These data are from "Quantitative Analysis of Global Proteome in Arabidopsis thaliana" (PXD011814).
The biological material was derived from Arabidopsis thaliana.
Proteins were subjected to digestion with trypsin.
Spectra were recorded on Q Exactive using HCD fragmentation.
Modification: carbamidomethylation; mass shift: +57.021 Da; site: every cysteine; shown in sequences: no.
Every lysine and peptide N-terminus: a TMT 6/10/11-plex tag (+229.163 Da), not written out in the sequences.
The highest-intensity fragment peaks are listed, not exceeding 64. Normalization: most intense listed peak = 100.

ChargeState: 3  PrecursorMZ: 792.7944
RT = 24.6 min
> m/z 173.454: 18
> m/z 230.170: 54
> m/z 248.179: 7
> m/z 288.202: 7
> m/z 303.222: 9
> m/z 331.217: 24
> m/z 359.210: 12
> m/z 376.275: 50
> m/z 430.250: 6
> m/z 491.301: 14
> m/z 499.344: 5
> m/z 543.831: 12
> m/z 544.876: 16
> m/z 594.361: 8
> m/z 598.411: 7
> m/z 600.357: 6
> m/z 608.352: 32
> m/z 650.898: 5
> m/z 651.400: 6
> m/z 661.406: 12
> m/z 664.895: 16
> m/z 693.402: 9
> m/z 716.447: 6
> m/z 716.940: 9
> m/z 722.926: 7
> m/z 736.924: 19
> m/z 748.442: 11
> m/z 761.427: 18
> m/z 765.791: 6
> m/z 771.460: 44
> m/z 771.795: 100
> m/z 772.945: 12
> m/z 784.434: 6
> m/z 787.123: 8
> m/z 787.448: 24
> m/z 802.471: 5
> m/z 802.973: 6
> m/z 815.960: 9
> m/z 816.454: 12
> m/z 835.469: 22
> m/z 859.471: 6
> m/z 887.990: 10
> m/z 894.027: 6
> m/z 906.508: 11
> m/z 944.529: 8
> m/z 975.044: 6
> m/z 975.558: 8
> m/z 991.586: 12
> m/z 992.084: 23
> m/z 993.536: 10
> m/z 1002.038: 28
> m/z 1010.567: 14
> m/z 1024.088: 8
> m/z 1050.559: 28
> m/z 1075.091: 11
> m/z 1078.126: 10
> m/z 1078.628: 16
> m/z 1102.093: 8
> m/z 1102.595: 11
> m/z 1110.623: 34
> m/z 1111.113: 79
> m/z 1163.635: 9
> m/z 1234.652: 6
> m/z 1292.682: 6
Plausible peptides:
* TPVVM(ox)GDEVDKEILK | 0.90
Theoretical neutral mass: 2375.3590 Da; Bonds covered: 6 of 14; Residues the ladder does not order: V3-M5, G6-D7, E8-D10, K11-L14
Assignments: 230.170 (whole tag); 303.222 (a1); 331.217 (b1); 376.275 (y1); 499.344 (a3); 544.876 (y5^2); 716.447 (y8^2); 771.460 (parent-CH4SO^3); 771.795 (parent-CH4SO^3 M+1); 787.123 (parent-NH3^3); 802.471 (y10^2); 802.973 (y10^2 M+1); 975.044 (y13^2)